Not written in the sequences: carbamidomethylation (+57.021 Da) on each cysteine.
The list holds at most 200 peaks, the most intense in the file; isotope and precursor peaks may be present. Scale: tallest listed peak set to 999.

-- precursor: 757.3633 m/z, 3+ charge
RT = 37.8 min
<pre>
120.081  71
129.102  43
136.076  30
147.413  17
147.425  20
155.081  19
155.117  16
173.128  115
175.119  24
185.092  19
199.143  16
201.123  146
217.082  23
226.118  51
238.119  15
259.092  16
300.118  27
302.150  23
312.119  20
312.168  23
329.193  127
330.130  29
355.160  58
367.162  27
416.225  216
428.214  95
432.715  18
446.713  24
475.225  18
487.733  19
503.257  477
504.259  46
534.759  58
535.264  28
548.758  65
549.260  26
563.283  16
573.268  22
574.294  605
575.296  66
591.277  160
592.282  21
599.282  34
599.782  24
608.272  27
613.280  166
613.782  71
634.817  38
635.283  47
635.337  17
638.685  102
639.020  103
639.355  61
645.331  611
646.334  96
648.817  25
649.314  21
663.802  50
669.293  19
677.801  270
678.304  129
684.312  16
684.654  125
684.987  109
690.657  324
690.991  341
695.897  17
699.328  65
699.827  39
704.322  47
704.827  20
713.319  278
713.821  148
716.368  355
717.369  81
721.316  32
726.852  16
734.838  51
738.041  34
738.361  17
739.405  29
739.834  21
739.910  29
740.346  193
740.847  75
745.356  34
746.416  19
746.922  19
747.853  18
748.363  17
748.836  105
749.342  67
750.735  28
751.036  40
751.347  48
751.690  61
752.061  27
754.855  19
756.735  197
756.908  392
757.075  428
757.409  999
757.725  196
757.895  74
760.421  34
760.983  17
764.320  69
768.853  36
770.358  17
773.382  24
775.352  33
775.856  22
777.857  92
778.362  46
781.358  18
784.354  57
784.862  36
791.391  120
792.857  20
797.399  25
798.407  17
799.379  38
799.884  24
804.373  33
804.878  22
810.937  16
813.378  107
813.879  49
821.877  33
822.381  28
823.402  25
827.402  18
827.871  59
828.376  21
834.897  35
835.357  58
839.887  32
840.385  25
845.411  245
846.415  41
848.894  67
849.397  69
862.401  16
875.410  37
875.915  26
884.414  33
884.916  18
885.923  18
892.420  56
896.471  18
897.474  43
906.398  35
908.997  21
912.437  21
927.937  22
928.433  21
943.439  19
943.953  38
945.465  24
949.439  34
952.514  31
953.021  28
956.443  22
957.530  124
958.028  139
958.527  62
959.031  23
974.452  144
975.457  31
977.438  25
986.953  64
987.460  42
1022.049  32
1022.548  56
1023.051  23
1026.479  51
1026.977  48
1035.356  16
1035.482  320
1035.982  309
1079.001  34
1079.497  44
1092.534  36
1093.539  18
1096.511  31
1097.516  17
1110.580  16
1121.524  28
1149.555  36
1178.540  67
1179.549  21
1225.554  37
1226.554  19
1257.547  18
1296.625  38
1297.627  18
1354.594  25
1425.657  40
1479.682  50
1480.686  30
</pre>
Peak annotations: 175.12 -> y1, 329.19 -> y3, 416.23 -> y4, 503.26 -> y5, 574.29 -> y6, 645.33 -> y7, 716.37 -> y8, 845.41 -> y9, 974.45 -> y10, 487.73 -> y10^2+, 1121.52 -> y11, 1178.54 -> y12, 1479.68 -> y15, 740.35 -> y15^2+, 821.88 -> y16^2+, 943.44 -> y18^2+, 986.95 -> y19^2+, 1035.48 -> y20^2+, 690.66 -> y20^3+, 1079.00 -> y21^2+, 201.12 -> b2, 791.39 -> b7, 945.47 -> b9, 1092.53 -> b10, 1149.56 -> b11, 1296.63 -> b12, 648.82 -> b12^2+, 1425.66 -> b13, 777.86 -> b14^2+, 813.38 -> b15^2+, 848.89 -> b16^2+, 884.41 -> b17^2+, 927.94 -> b18^2+, 312.17 -> y3-17, 827.40 -> y9-18, 956.44 -> y10-18, 1026.48 -> y20-18^2+, 773.38 -> b7-18, 768.85 -> b14-18^2+, 804.37 -> b15-18^2+, 839.89 -> b16-18^2+, 875.41 -> b17-18^2+, 173.13 -> a2, 155.08 -> internal-PG, 185.09 -> internal-SP, 259.09 -> internal-EE, 300.12 -> internal-PSD, 302.15 -> internal-PGF, 312.12 -> internal-EEA-18, 330.13 -> internal-EEA, 428.21 -> internal-PSDK, 591.28 -> internal-PSDKY, 635.28 -> internal-PGFGFE, 120.08 -> F immonium, 136.08 -> Y immonium, 504.26 -> y5 isotope, 575.30 -> y6 isotope, 592.28 -> internal-PSDKY isotope, 646.33 -> y7 isotope, 649.31 -> b12^2+ isotope, 690.99 -> y20^3+ isotope, 717.37 -> y8 isotope, 740.85 -> y15^2+ isotope, 778.36 -> b14^2+ isotope, 804.88 -> b15-18^2+ isotope, 813.88 -> b15^2+ isotope, 822.38 -> y16^2+ isotope, 840.39 -> b16-18^2+ isotope, 846.42 -> y9 isotope, 849.40 -> b16^2+ isotope, 875.92 -> b17-18^2+ isotope, 884.92 -> b17^2+ isotope, 928.43 -> b18^2+ isotope, 975.46 -> y10 isotope, 987.46 -> y19^2+ isotope, 1026.98 -> y20-18^2+ isotope, 1035.98 -> y20^2+ isotope, 1079.50 -> y21^2+ isotope, 1093.54 -> b10 isotope, 1179.55 -> y12 isotope, 1297.63 -> b12 isotope, 1480.69 -> y15 isotope
Sequence: LSPSDKYPGFGFEEAAASSPGR
Chance of being right: 99%
Calculated monoisotopic mass: 2269.0651 Da
Mass error: +1.3 ppm
Intensity explained: 50%
Bond coverage: 18 of 21
Neutral mass: 2269.068 Da
Residues the ladder does not order: D5-K6, P8-G9, P20-G21

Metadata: The sample: run type: standard. The data were collected using HCD fragmentation. The sample consists of synthetic peptides.